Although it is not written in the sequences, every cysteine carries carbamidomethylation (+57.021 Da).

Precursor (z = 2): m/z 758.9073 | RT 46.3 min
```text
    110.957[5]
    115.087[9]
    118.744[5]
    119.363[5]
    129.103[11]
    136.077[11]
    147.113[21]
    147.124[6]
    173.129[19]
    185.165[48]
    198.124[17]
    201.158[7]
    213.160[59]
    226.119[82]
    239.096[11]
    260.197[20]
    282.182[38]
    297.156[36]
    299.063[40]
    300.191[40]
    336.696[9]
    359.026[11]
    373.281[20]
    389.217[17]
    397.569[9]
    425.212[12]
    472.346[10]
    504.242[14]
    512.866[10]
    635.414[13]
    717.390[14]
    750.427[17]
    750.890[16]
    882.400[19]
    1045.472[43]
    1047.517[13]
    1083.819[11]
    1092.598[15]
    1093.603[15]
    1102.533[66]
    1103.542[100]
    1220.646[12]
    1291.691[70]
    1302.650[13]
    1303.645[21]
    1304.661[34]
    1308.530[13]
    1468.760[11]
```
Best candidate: PQAQENVDYVILK 99%
Monoisotopic mass: 1515.7933 Da
Precursor mass error: +4.4 ppm
Matched intensity: 38%
Bonds covered: 8 of 12
Protein match: B-cell receptor CD22 (CD22, P20273)
Residues: 834-846
Precursor neutral mass: 1515.800 Da
Annotation:
```text
    110.957[5] unknown
    115.087[9] unknown
    118.744[5] unknown
    119.363[5] unknown
    129.103[11] y1-H2O
    136.077[11] immonium Y
    147.113[21] y1
    147.124[6] unknown
    173.129[19] unknown
    185.165[48] unknown
    198.124[17] a2
    201.158[7] unknown
    213.160[59] unknown
    226.119[82] b2
    239.096[11] unknown
    260.197[20] y2
    282.182[38] unknown
    297.156[36] b3
    299.063[40] unknown
    300.191[40] unknown
    336.696[9] unknown
    359.026[11] unknown
    373.281[20] y3
    389.217[17] unknown
    397.569[9] unknown
    425.212[12] b4
    472.346[10] y4
    504.242[14] unknown
    512.866[10] unknown
    635.414[13] y5
    717.390[14] unknown
    750.427[17] unknown
    750.890[16] unknown
    882.400[19] b8
    1045.472[43] b9
    1047.517[13] unknown
    1083.819[11] unknown
    1092.598[15] y9
    1093.603[15] y9+i
    1102.533[66] unknown
    1103.542[100] unknown
    1220.646[12] y10
    1291.691[70] y11
    1302.650[13] unknown
    1303.645[21] unknown
    1304.661[34] unknown
    1308.530[13] unknown
    1468.760[11] unknown
```

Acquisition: Species sampled: Homo sapiens. enzyme=trypsin. Ions fragmented via HCD.